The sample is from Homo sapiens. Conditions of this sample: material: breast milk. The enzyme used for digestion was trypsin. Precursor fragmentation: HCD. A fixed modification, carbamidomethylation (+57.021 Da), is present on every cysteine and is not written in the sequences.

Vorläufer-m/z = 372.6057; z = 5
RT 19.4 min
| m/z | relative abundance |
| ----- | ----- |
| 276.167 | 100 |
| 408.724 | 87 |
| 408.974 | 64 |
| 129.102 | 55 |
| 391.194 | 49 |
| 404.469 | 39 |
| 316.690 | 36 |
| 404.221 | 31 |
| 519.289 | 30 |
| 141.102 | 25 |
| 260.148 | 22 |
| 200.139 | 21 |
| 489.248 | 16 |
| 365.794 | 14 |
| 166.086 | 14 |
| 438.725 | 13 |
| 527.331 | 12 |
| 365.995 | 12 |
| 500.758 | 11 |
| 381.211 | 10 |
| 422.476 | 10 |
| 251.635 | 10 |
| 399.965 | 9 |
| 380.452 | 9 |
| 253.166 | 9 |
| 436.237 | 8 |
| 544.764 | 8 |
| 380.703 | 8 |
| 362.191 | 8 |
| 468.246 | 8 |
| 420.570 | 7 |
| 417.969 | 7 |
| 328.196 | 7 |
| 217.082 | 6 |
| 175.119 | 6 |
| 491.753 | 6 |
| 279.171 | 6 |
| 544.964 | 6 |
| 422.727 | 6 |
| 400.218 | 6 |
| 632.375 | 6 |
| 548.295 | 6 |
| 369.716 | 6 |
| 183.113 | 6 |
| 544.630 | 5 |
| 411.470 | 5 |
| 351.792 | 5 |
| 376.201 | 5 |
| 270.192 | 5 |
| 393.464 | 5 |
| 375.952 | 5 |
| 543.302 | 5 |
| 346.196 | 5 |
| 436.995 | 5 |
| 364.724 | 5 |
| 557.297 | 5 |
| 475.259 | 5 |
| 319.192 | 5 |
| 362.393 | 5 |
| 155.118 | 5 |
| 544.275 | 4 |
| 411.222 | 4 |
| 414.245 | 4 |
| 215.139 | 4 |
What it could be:
1. NILREKQTDEIKDTR	high, 99%
Calculated monoisotopic mass: 1857.9908 Da; Backbone bonds with an ion: 9 of 14; Neutral mass: 1857.992 Da; Residues the ladder does not order: N1-I2, L3-Q7
Ions assigned:
y2	276.167
y3	391.194
y5²⁺	316.690
y4	519.289
y4²⁺	260.148
a2	200.139
y8²⁺	489.248
y7²⁺	438.725
int LREK	527.331
y6²⁺	381.211
y4-NH3²⁺	251.635
y9-NH3²⁺	544.764
y1	175.119
y13³⁺ isotope	544.964
y5	632.375
y13³⁺	544.630
y9-H2O²⁺	544.275
int REK	414.245